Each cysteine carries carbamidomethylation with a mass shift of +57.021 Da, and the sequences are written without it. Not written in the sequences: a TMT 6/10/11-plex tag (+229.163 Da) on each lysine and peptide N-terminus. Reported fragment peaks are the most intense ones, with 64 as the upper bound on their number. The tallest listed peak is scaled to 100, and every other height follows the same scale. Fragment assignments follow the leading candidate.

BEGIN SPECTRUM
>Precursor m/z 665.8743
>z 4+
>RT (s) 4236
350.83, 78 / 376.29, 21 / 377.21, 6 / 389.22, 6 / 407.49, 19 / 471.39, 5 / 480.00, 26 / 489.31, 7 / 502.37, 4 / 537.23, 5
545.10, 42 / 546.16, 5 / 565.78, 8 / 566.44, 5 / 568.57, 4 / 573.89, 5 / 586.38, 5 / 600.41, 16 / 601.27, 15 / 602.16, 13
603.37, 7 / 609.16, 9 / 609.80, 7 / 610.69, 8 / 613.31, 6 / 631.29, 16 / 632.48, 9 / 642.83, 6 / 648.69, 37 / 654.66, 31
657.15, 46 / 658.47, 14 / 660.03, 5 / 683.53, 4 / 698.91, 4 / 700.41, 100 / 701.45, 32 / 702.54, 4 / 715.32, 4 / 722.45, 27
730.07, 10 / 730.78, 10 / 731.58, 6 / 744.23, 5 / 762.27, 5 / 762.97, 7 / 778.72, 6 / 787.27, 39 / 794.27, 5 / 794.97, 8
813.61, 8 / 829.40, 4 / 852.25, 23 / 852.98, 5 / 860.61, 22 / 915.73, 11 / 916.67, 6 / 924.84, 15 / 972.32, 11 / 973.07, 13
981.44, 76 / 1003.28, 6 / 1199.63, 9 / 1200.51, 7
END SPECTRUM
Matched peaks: 376.29 y1 +K; 489.31 y2 +L; 700.41 y4 +PN; 350.83 y4++; 813.61 y5 +I; 407.49 y5++; 722.45 y10++; 852.25 y13++ +DGS; 658.47 b4; 715.32 b5 +G; 829.40 b6 +N; 480.00 b7++ +E; 609.16 b10++ +DGS; 730.78 b12++ +IE; 787.27 b13++ +I; 860.61 b14++ +F; 924.84 b15++ +Q; 981.44 b16++ +I; 586.38 y3-NH3; 1199.63 b10-H2O; 600.41 b10-H2O++; 657.15 b11-H2O++; 915.73 b15-H2O++; 545.10 y7++ or b3; 377.21 y1 13C; 701.45 y4 13C; 1200.51 b10-H2O 13C
Candidate: IMALGNEDGSIEIFQIPNLK
Est. probability: 0.99
Other contenders: none in contention
Formula: C114[13C]8H200N26[15N]2O35S; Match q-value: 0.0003; From protein: Gem-associated protein 5 (GEMIN5, Q8TEQ6); Species: Homo sapiens; Order not fixed by the main ion series: I1-L4, D8-S10, I11-E12, P17-N18

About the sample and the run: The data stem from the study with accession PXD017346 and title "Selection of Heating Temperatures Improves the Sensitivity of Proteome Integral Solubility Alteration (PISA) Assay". Organism of origin: Homo sapiens. The sample: material: cell line lysate. Proteolytic enzyme: trypsin. Measured on Orbitrap Fusion (CID). MS2 resolution: low (0.5 m/z tolerance).